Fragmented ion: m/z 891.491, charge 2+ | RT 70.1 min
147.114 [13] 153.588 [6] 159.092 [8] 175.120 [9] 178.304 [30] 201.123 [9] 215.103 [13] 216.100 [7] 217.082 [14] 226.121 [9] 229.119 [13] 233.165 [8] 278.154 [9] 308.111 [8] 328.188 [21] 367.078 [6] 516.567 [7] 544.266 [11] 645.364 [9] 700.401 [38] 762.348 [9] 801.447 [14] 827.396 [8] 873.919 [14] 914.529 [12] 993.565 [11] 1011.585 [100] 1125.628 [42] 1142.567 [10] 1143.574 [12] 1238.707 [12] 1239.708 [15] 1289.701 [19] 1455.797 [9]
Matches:
#1 LDVSELNPLTPEVISR	0.99
Mods: none
Chemical formula: C78H132N20O27
Theoretical neutral mass: 1780.9571 Da
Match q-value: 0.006
Precursor neutral mass: 1780.967 Da
Residues the ladder does not order: L1-D2, S4-E5, P11-S15
Fragment ions:
175.12	y1
201.12	a2
215.10	internal-DV
217.08	internal-SE
229.12	b2
328.19	b3
544.27	b5
700.40	y6
801.45	y7
914.53	y8
993.57	y9-H2O
1011.59	y9
1125.63	y10
1238.71	y11
1239.71	y11 iso1

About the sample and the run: Proteins were cut into peptides with trypsin. MS used: Orbitrap Fusion Lumos.